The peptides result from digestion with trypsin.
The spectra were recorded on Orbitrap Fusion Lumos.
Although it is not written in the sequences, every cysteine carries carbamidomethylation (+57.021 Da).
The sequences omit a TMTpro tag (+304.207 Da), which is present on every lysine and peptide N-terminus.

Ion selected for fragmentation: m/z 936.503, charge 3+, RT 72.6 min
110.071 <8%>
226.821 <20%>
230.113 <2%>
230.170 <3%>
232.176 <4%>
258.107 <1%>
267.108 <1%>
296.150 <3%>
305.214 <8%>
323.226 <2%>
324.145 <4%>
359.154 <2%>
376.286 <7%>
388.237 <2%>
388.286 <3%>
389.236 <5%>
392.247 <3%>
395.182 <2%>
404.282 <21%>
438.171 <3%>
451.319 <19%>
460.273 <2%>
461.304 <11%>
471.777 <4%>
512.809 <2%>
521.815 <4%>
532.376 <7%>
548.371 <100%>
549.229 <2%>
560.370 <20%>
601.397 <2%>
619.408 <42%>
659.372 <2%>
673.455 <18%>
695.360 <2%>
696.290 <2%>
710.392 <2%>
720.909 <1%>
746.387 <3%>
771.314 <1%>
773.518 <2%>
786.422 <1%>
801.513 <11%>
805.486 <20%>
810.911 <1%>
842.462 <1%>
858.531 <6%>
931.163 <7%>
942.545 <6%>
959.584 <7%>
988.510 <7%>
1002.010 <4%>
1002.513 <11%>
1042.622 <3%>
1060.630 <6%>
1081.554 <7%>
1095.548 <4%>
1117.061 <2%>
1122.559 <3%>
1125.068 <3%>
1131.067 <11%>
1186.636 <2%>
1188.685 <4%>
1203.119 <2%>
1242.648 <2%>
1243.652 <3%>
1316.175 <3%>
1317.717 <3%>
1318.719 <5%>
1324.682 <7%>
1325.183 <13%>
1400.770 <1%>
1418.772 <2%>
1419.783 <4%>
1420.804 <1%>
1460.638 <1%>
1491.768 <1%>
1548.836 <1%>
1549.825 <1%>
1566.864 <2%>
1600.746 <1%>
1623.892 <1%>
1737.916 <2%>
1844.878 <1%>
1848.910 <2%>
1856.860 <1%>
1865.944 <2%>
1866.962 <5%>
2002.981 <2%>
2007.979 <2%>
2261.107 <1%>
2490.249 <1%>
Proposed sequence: VGVLQGTTQETFGNEHWAPK, 99%
Modifications: only the fixed ones | Formula: C114[13C]14H197N29[15N]4O37 | Matched intensity: 67% | Backbone bonds with an ion: 17 of 19 | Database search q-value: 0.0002 | Order not shown by the fragments: G13-E15
Assignments:
451.319 → y1
548.371 → y2
619.408 → y3
805.486 → y4
942.545 → y5
471.777 → y5 2+
1242.648 → y8
695.360 → y9 2+
1848.910 → y13
404.282 → b1
461.304 → b2
560.370 → b3
673.455 → b4
801.513 → b5
858.531 → b6
959.584 → b7
1060.630 → b8
1188.685 → b9
1317.717 → b10
1418.772 → b11
1865.944 → b15
1002.010 → b16 2+
601.397 → y3-H2O
1042.622 → b8-H2O
1400.770 → b11-H2O
376.286 → a1
532.376 → a3
773.518 → a5
230.113 → int. TQ
258.107 → int. QE
267.108 → int. EH
296.150 → int. HW-CO
324.145 → int. HW
359.154 → int. TQE
395.182 → int. HWA
438.171 → int. GNEH
110.071 → H immonium
305.214 → tag ion
1318.719 → b10 isotope